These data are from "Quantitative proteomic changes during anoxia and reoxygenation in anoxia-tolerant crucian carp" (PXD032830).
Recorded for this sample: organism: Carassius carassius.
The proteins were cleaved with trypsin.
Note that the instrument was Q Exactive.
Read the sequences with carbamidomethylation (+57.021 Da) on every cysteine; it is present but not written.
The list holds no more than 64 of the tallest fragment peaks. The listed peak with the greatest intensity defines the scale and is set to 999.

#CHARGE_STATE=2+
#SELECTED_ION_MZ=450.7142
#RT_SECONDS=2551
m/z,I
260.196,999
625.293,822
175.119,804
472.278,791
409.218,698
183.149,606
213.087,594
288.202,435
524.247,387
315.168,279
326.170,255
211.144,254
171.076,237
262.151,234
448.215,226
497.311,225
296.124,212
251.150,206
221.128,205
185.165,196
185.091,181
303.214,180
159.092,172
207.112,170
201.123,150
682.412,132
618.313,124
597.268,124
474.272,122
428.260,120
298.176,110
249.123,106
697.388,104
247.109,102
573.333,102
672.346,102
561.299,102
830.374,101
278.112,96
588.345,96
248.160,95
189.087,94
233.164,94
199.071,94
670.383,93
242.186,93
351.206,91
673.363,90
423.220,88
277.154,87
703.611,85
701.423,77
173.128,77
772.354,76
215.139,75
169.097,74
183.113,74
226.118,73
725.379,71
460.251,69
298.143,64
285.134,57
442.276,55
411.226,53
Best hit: AGFTDSFR (confidence 99%)
PTMs: none
Formula: C40H57N11O13
Precursor error: +0.1 ppm
Peptide ends: one end was not made by the enzyme
Order not fixed by the main ion series: A1-G2, S6-F7
Peak annotations:
y1: 175.119
y3: 409.218
y4: 524.247
y5: 625.293
y6: 772.354